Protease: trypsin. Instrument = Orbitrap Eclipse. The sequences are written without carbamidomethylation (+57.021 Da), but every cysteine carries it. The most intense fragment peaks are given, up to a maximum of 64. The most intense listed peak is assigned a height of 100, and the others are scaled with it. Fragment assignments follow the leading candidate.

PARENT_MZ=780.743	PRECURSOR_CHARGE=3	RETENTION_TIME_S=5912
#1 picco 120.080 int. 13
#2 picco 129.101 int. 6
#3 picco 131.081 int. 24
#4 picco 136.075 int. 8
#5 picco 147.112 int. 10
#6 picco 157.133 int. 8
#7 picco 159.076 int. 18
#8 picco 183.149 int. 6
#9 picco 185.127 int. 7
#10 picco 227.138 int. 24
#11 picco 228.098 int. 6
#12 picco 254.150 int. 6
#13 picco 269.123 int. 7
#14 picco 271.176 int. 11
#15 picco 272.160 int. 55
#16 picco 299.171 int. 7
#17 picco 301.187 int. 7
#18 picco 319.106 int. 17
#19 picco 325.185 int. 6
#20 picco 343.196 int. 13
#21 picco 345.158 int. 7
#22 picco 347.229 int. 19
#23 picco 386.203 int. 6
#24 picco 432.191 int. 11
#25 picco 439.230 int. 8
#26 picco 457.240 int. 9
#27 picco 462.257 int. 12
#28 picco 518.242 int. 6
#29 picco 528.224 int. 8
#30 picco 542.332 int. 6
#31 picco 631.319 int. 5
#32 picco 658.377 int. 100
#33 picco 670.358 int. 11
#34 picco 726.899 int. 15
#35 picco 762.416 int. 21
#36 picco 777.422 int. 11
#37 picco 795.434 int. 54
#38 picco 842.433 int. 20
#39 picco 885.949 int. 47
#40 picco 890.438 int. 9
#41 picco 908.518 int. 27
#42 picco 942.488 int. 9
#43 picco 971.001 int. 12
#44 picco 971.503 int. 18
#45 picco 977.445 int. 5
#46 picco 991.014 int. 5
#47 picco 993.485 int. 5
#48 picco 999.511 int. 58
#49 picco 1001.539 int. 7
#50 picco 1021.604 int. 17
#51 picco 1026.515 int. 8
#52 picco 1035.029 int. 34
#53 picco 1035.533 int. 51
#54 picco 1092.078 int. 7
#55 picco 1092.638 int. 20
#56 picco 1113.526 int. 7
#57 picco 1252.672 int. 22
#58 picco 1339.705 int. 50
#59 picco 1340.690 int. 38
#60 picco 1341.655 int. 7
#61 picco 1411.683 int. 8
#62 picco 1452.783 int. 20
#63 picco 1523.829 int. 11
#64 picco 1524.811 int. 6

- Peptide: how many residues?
  23 amino acid residues.

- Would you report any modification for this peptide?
  The answer is no.

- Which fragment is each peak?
  147.112 y1
347.229 y3
462.257 y4
658.377 y6
795.434 y7
908.518 y8
1021.604 y9
1092.638 y10
1252.672 y11
1339.705 y12
670.358 y12^2
1452.783 y13
726.899 y13^2
1523.829 y14
762.416 y14^2
842.433 y15^2
885.949 y16^2
942.488 y17^2
971.001 y18^2
999.511 y19^2
1035.029 y20^2
159.076 b2
272.160 b3
343.196 b4
457.240 b6
890.438 b18^2
129.101 y1-H2O
777.422 y7-H2O
1026.515 y20-NH3^2
254.150 b3-H2O
325.185 b4-H2O
439.230 b6-H2O
131.081 a2
157.133 internal AL-CO
185.127 internal AL
299.171 internal LAGG
319.106 internal SCA
345.158 internal CAL
432.191 internal LSCA
971.503 y18^2 M+1
1035.533 y20^2 M+1

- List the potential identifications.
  {"SALAGGLSCALSCALLHPVDSIK": "confident, 99%"}

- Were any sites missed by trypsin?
  The peptide contains none.

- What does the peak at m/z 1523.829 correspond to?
  m/z 1523.829 is labelled y14, which refers to the last 14 residues (ALSCALLHPVDSIK), charge 1+.

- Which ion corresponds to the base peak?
  Ion y6 is the peak at m/z 658.377: the last 6 residues (PVDSIK), charge 1+.